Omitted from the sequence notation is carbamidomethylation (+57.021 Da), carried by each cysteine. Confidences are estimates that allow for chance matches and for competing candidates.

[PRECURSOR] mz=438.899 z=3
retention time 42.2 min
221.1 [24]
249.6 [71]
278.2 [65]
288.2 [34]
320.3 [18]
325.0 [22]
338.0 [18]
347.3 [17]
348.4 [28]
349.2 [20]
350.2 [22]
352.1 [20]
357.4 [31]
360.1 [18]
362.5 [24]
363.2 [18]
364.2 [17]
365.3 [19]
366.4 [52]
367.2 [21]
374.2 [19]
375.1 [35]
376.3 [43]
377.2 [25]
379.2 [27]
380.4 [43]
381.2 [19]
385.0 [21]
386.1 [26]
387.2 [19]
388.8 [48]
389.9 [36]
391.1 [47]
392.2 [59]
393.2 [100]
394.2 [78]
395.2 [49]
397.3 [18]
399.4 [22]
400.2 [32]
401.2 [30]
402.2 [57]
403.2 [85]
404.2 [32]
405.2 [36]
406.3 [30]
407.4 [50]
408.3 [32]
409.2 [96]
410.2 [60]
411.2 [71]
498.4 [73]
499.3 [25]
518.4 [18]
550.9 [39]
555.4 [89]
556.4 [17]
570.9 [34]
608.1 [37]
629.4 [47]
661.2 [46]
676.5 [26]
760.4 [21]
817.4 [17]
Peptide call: ERMDEVGPILR, fair, 65%; alternatively DRMEDLGPLLR, speculative, 25%
The fragments do not clearly separate these candidates.
Observed mass: 1313.675 Da
Explained peaks (best match): y5^2+ at 278.2 | y2 at 288.2 | y7^2+ at 392.2 | b7^2+ at 409.2 | y4 at 498.4 | y4 13C at 499.3 | y5 at 555.4 | y5 13C at 556.4 | b10^2+ at 570.9 | b5 at 661.2 | b6 at 760.4 | b7 at 817.4

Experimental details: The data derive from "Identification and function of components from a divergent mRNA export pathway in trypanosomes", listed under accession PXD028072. This one is from Trypanosoma cruzi Dm28c. Sample conditions: strain: Dm28c; genotype: wild type. Digestion protease: trypsin. Note that the instrument was LTQ Orbitrap XL ETD. Fragment tolerance: 0.5 m/z.